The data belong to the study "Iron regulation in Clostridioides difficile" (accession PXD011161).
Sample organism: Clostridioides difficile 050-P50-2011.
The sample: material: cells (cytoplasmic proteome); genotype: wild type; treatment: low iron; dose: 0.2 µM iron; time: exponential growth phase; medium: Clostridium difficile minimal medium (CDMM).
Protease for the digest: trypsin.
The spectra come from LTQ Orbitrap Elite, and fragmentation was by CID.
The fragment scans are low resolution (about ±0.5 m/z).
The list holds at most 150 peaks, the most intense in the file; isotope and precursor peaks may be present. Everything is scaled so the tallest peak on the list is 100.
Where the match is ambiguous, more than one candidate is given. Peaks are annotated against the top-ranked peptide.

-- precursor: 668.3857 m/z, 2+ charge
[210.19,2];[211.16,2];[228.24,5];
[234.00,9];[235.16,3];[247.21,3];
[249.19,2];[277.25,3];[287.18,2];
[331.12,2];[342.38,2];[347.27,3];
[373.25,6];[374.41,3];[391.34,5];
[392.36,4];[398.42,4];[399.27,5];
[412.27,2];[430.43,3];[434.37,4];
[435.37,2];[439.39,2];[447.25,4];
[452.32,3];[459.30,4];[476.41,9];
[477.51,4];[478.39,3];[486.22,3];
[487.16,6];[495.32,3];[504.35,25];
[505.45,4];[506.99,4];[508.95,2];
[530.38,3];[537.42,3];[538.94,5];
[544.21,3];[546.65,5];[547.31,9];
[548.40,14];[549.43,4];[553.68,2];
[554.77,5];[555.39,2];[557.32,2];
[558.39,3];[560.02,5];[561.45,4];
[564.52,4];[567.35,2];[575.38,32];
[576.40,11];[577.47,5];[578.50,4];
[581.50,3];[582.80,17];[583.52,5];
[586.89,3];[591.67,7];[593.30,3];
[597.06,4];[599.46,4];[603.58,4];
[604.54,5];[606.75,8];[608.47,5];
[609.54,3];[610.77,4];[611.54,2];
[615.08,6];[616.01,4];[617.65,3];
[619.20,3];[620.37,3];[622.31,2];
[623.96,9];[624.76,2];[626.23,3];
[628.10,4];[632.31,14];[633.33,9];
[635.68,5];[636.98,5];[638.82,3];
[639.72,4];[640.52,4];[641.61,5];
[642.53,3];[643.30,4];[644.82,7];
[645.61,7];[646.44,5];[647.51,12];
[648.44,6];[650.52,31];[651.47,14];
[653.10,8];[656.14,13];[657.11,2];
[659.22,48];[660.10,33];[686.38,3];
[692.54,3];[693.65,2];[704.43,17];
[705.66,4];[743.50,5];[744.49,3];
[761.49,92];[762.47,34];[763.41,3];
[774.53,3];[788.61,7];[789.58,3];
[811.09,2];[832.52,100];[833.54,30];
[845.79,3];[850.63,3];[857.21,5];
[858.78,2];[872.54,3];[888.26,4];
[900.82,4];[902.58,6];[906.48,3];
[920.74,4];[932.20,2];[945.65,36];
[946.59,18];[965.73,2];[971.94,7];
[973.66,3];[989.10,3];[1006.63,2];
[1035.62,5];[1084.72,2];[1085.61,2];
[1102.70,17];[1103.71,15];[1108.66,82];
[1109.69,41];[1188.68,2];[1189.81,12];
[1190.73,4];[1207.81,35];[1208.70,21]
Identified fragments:
- 347.27: y(3)
- 434.37: y(4)
- 548.40: y(5)
- 647.51: y(6)
- 704.43: y(7)
- 761.49: y(8)
- 832.52: y(9)
- 945.65: y(10)
- 1108.66: y(11)
- 1207.81: y(12)
- 228.24: b(2)
- 391.34: b(3)
- 504.35: b(4)
- 575.38: b(5)
- 632.31: b(6)
- 788.61: b(8)
- 902.58: b(9)
- 1102.70: b(11)
- 1189.81: b(12)
- 530.38: y(5)-H2O
- 743.50: y(8)-H2O
- 210.19: b(2)-H2O
- 211.16: b(2)-NH3
- 373.25: b(3)-H2O
- 558.39: b(5)-NH3
- 1084.72: b(11)-H2O
- 476.41: a(4)
- 547.31: a(5)
- 659.22: precursor-H2O^2+
- 505.45: b(4) isotope
- 549.43: y(5) isotope
- 576.40: b(5) isotope
- 648.44: y(6) isotope
- 762.47: y(8) isotope
- 789.58: b(8) isotope
- 833.54: y(9) isotope
- 946.59: y(10) isotope
- 1103.71: b(11) isotope
- 1109.69: y(11) isotope
- 1208.70: y(12) isotope
Potential peptides:
- KVYLAGGVNSISK, secure
PTMs: none
Formula: C60H102N16O18
Mass error: +0.8 ppm
Share of listed intensity explained: 61%
Bonds covered: 12 of 12
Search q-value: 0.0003
Order taken from the database: none